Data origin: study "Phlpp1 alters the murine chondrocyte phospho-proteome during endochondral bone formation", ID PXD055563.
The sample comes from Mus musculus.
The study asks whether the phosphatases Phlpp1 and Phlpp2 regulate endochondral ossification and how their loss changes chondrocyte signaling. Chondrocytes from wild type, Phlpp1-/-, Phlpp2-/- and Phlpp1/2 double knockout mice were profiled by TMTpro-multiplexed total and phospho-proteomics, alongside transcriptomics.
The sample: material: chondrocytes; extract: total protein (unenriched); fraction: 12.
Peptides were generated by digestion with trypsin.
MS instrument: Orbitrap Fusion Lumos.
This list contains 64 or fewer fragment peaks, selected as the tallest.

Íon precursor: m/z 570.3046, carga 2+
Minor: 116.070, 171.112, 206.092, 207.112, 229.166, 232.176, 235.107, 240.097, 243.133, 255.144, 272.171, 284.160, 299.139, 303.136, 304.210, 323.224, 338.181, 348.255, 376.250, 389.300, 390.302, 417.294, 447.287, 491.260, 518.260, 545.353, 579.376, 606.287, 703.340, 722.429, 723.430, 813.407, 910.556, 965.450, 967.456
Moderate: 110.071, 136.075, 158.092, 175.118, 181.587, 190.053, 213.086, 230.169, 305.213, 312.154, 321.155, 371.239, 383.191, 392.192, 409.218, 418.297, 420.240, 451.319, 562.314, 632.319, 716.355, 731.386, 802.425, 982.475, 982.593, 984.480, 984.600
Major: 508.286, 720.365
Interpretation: (tmtpro)-DPDVAYR (confidence 0.98)
Modifications: a TMTpro tag on the N-terminus
Formula: C44[13C]7H79N11[15N]2O16
Monoisotopic mass: 1138.5943 Da
Precursor error: +0.3 ppm
Share of listed intensity explained: 62%
Backbone bonds with an ion: 5 of 6
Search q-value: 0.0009
Source protein: Collagen alpha-1(XI) chain (Col11a1, Q61245)
Location: 68-74
Neutral mass: 1138.595 Da
Residues the ladder does not order: P2-D3
Fragment annotation: immonium Y = 136.075, y1-NH3 = 158.092, internal-VA = 171.112, y1 = 175.118, internal-AY-CO = 207.112, internal-PD = 213.086, internal-AY = 235.107, cleaved tag = 305.213, internal-PDV = 312.154, y2-NH3 = 321.155, y2 = 338.181, internal-PDVA = 383.191, y3-NH3 = 392.192, y3 = 409.218, b1 = 420.240, y4-NH3 = 491.260, y4 = 508.286, y5-NH3 = 606.287, b3 = 632.319, y6-NH3 = 703.340, y6 = 720.365, b4 = 731.386, b5 = 802.425